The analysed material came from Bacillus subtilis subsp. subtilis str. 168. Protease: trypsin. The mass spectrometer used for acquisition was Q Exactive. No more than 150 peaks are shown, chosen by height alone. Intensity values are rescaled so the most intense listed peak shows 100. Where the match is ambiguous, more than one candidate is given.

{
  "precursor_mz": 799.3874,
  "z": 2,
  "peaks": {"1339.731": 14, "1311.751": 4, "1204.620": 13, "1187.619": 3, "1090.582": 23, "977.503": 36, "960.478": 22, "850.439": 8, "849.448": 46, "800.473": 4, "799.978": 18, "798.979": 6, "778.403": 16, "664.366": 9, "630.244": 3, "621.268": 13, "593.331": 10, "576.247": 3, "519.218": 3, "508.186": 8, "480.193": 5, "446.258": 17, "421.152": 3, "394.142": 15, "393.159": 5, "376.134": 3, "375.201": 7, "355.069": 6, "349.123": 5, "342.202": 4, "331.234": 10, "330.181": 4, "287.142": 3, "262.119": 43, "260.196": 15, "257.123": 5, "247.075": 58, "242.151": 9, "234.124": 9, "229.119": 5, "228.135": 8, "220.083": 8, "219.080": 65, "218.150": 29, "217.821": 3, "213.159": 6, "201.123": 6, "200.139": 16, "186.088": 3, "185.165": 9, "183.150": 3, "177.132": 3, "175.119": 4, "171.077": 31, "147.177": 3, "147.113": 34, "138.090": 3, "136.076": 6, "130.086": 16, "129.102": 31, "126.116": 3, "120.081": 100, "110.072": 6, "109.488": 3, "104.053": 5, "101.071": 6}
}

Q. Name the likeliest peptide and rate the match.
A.
1. DMFNLQANAFDIAK (very high, 99%)

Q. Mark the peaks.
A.
120.081: F immonium
219.080: a2
247.075: b2
849.448: y8
262.119: int. FN
977.503: y9
147.113: y1
129.102: y1-H2O
218.150: y2
1090.582: y10
960.478: y9-NH3
446.258: y4
778.403: y7
130.086: y1-NH3
200.139: y2-H2O
394.142: b3
1204.620: y11
621.268: b5
331.234: y3
593.331: y5
242.151: int. LQ
234.124: int. FN-CO
664.366: y6
228.135: int. NL
508.186: b4
220.083: a2 iso1
375.201: int. FNL
201.123: y2-NH3
101.071: Q immonium
480.193: a4
104.053: M immonium
229.119: int. DI
257.123: int. ANA
393.159: int. MFN
376.134: b3-H2O
1187.619: y11-NH3
186.088: int. AN

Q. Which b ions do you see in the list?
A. b2, b3, b4 and b5.

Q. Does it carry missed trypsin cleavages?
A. No, none.

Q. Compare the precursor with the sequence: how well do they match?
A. Theoretical m/z 799.3876; mass error -0.2 ppm.